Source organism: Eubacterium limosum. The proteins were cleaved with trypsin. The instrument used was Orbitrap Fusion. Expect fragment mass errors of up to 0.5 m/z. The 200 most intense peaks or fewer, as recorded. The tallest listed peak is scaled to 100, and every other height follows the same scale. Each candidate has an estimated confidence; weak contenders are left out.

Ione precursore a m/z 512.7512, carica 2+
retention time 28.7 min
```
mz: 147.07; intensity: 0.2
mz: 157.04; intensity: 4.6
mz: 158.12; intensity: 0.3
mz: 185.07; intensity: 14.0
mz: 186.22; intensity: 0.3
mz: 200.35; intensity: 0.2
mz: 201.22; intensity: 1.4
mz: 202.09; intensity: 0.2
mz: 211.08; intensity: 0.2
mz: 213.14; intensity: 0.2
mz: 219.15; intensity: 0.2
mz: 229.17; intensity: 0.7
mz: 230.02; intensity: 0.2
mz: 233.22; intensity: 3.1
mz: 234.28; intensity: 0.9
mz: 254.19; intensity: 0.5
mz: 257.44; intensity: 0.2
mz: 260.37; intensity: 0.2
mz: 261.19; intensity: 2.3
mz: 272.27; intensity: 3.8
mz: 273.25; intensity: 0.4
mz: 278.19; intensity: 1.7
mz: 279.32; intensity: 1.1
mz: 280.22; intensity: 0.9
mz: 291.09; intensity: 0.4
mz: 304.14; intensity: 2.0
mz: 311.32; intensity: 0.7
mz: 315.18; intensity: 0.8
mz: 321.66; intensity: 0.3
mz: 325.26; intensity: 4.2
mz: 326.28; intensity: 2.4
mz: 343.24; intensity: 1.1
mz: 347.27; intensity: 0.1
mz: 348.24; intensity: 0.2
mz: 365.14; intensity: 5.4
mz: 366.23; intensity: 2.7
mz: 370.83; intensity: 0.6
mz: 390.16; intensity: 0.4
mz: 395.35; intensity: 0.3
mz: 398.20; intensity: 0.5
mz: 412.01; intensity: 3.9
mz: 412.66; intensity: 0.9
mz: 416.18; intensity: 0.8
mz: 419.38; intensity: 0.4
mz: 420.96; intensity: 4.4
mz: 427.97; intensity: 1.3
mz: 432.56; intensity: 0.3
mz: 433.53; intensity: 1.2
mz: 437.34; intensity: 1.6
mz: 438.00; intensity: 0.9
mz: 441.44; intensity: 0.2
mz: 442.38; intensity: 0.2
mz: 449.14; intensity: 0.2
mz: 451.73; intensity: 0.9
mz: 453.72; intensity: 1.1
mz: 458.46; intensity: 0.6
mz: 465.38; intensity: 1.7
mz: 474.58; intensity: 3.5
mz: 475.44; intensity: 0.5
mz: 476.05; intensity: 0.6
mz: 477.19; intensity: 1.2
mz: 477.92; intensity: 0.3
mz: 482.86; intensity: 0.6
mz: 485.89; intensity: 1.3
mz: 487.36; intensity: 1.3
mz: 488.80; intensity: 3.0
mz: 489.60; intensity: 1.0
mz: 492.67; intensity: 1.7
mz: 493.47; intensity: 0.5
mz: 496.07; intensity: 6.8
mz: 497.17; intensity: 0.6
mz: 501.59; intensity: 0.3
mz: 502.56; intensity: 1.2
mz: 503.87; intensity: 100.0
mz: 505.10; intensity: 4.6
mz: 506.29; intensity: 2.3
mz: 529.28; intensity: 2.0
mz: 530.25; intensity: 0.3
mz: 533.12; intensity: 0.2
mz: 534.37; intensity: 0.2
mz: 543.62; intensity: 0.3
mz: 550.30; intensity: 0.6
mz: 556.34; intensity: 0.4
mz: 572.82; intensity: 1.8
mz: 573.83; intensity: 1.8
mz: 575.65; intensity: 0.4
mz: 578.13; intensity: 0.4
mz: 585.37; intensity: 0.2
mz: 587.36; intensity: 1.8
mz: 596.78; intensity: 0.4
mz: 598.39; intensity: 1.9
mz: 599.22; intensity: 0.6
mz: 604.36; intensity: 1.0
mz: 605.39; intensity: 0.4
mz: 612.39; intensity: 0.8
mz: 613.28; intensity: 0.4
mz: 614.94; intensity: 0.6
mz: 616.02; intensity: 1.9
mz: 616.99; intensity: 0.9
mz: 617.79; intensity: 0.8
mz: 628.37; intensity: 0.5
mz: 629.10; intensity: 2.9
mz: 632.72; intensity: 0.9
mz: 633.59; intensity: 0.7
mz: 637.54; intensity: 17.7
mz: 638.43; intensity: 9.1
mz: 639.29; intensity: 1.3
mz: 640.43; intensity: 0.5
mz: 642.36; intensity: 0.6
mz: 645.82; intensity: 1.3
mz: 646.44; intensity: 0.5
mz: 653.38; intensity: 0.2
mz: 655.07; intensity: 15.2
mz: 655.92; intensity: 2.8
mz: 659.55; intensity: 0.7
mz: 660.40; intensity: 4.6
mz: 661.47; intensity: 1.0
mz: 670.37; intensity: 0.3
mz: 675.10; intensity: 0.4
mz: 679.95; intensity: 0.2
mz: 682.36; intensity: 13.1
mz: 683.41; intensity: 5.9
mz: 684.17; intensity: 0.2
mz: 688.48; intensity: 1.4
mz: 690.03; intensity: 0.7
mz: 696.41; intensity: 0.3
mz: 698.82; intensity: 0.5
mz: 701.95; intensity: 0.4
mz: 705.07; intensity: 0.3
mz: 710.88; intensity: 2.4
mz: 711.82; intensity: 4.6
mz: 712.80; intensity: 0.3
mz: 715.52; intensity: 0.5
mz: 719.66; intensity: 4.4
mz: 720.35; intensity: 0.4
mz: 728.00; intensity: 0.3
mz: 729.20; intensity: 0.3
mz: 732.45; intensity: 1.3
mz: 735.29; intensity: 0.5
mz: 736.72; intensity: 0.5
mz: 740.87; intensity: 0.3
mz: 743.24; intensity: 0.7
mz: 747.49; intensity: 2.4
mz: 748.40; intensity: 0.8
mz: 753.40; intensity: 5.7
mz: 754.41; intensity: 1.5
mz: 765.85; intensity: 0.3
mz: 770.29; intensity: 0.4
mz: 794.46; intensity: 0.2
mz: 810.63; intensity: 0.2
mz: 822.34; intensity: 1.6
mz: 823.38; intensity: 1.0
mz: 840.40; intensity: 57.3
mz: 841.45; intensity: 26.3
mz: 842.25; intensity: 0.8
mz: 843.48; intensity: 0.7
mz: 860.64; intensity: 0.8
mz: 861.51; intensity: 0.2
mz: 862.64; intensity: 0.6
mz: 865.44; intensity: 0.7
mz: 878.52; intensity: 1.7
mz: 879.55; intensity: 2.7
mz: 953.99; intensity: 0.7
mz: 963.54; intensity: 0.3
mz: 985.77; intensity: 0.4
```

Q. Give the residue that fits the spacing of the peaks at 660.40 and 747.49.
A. Observed difference: 87.09. Matching residue: serine (S). Residue mass: 87.03.

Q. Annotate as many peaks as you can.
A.
y3 +SMK 365.14
y5 +WM 682.36
y6 +A 753.40
y7 +S 840.40
y7^2+ 420.96
b2 +AL 185.07
b3 +S 272.27
b6 +AWM 660.40
b7 +S 747.49
y2-NH3 261.19
b4-H2O 325.26
a2 157.04
parent-H2O^2+ 503.87
b6 isotope 661.47
y5 isotope 683.41
b7 isotope 748.40
y6 isotope 754.41
y7 isotope 841.45

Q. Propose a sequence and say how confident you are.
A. ALSAWMSMK
Estimated confidence: high

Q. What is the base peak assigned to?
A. That peak, m/z 503.87, is parent-H2O^2+: the whole peptide after loss of water.